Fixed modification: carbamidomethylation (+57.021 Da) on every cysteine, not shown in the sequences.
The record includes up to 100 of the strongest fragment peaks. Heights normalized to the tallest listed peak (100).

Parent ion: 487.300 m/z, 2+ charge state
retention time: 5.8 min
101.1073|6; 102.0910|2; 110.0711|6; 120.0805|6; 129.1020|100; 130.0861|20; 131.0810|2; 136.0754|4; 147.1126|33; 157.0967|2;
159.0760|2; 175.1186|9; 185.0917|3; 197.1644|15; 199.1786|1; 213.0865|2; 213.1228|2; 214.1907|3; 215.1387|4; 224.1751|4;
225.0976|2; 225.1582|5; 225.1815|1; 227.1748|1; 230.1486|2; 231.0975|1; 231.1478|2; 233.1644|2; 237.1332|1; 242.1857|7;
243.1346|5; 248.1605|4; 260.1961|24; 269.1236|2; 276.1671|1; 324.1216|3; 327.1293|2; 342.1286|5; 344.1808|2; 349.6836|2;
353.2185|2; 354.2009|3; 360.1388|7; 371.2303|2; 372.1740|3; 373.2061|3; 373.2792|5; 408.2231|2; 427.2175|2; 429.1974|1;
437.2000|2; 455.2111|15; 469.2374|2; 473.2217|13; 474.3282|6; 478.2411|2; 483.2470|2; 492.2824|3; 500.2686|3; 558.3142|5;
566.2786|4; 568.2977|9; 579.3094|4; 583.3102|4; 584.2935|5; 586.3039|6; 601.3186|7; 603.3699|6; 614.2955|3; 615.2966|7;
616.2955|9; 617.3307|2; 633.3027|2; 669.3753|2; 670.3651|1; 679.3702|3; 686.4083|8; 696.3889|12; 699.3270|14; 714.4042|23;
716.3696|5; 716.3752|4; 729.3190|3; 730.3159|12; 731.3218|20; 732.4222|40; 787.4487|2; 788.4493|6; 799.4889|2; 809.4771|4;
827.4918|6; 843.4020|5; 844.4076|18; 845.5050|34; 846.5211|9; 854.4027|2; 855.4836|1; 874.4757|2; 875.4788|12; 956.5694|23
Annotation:
147.1126,y1
260.1961,y2
373.2792,y3
474.3282,y4
603.3699,y5
243.1346,b2
371.2303,b3
500.2686,b4
601.3186,b5
714.4042,b6
827.4918,b7
129.1020,y1-H2O
130.0861,y1-NH3
242.1857,y2-H2O
353.2185,b3-H2O
354.2009,b3-NH3
483.2470,b4-NH3
583.3102,b5-H2O
584.2935,b5-NH3
696.3889,b6-H2O
809.4771,b7-H2O
215.1387,a2
686.4083,a6
799.4889,a7
344.1808,internal-ETL
101.1073,imm(K)
Possible peptides:
  ELKETLLK: 0.99
Calculated monoisotopic mass: 972.5855 Da; Bonds covered: 6 of 7; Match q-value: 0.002

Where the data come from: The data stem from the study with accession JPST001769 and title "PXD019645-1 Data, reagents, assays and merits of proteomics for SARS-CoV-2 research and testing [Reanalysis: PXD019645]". Proteolytic enzyme: trypsin. Instrument = Orbitrap Fusion Lumos.